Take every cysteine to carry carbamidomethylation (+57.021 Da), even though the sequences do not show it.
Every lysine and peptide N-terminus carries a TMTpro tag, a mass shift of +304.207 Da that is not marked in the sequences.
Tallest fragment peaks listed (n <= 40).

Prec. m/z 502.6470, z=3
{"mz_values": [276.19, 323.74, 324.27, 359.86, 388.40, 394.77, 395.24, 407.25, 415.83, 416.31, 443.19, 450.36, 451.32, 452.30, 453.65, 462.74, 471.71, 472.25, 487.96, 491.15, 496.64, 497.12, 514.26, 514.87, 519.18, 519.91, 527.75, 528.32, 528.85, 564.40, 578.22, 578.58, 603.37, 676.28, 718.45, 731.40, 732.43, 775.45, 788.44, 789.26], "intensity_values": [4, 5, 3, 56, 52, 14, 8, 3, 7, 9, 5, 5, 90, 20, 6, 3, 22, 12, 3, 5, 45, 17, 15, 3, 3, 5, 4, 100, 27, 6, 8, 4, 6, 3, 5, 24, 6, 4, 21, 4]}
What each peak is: {"y1 +K": 451.32, "y2 +L": 564.40, "y4 +PG": 718.45, "y4^2+": 359.86, "y5 +G": 775.45, "y5^2+": 388.40, "y7^2+ +AQ": 487.96, "b4": 731.40, "b5 +G": 788.44, "b5^2+": 394.77, "b7^2+ +PG": 471.71, "b8^2+ +L": 528.32, "b2-18": 514.26, "precursor-18^3+": 496.64, "b4 iso1": 732.43, "b5 iso1": 789.26}
Proposed peptide: VQAQGPGLK 0.99
Modifications: only the fixed ones
Formula: C55[13C]14H118N14[15N]4O18
Precursor error: -2.0 ppm
Matched intensity: 73%
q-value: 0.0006
Source protein: Filamin-B (FLNB, O75369)
Location: 1331-1339

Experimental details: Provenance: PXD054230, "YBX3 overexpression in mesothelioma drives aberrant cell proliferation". Biological source: Homo sapiens. OOPS (AGPC phase partition) interfaces and inputs solubilised in RapiGest, reduced, alkylated, trypsin digested, TMTpro labelled, high-pH reverse-phase fractionated; nano-LC C18 on Orbitrap Eclipse, DDA with TMT MS2/MS3. Experimental condition: material: cultured cells; mixed conditions: mesothelioma patient-derived cell lines 7T, 8T, 13T and healthy primary control cells. Digestion was done with trypsin. Spectra were acquired by CID fragmentation. Low-resolution MS/MS; allow 0.5 m/z on fragment masses.